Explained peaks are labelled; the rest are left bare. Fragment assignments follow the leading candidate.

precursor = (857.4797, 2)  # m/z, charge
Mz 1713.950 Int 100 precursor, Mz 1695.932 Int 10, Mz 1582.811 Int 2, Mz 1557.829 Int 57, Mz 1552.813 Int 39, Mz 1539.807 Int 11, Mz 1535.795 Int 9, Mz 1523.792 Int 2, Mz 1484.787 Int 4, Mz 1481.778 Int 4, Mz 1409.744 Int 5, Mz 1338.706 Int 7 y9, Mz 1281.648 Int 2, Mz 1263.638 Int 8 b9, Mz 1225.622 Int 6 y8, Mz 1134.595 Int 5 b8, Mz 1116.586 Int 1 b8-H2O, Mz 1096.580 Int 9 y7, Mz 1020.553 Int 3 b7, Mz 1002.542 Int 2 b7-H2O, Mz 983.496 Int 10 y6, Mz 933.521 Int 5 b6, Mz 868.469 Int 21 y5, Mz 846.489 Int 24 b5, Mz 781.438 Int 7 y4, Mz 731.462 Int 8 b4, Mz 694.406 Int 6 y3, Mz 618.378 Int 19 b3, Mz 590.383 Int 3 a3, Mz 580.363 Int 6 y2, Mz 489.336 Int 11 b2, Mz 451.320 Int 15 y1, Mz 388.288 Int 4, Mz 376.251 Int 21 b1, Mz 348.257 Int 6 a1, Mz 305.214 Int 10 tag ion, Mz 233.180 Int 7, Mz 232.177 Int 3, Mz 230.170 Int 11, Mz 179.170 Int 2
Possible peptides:
1) [TMTpro]-ALELDSSNEK[TMTpro] [firm]
PTMs: a TMTpro tag on the N-terminus and a TMTpro tag on K10 | Calculated monoisotopic mass: 1712.9442 Da | Share of listed intensity explained: 65% | Bond coverage: 9 of 9 | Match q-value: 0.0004 | Protein match: peptidylprolyl isomerase (FKBP4, A0A9F2RA69) | Residues: 298-307 | Stretches of unproven order: none

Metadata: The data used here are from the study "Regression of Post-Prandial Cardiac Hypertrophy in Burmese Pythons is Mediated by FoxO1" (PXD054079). The sample was sourced from Python bivittatus. The sample: material: heart ventricle tissue; mixed: pooled feeding timepoints (TMT multiplex). enzyme=trypsin. Spectrometer: Q Exactive HF-X. Fragment peaks have been charge-reduced to 1+ wherever their charge could be determined.